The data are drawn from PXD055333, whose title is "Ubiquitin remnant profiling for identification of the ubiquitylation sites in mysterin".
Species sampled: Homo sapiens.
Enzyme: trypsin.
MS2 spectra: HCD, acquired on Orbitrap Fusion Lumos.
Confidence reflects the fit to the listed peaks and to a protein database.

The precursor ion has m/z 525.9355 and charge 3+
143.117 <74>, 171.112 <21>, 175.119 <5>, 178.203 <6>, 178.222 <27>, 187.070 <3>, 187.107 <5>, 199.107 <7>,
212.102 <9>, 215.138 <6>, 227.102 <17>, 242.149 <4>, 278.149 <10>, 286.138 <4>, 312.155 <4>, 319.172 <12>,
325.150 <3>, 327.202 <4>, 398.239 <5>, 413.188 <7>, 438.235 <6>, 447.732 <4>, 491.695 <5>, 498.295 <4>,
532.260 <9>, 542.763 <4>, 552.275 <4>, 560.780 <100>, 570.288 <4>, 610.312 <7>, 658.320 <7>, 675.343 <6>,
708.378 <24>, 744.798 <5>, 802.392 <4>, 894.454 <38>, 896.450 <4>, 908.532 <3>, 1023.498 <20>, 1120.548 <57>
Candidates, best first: {"GIADVPEWFK[GG]GSR": "high"}
Mods: a diglycine remnant of ubiquitin on K10 | Calculated monoisotopic mass: 1574.7841 Da | Share of listed intensity explained: 75% | Bond coverage: 9 of 12 | Source protein: Acetoacetyl-CoA synthetase (AACS, Q86V21) | Taxon: Homo sapiens
Fragment assignments:
| m/z | ion |
|---|---|
| 143.117 | a2 |
| 171.112 | b2 |
| 175.119 | y1 |
| 187.070 | internal-AD |
| 199.107 | internal-PE-CO |
| 227.102 | internal-PE |
| 242.149 | b3 |
| 286.138 | internal-ADV |
| 312.155 | internal-DVP |
| 319.172 | y3 |
| 438.235 | b5-H2O |
| 447.732 | y6^2 |
| 560.780 | y8^2 |
| 610.312 | y9^2 |
| 708.378 | y5 |
| 802.392 | internal-PEWFK[GG] |
| 894.454 | y6 |
| 1023.498 | y7 |
| 1120.548 | y8 |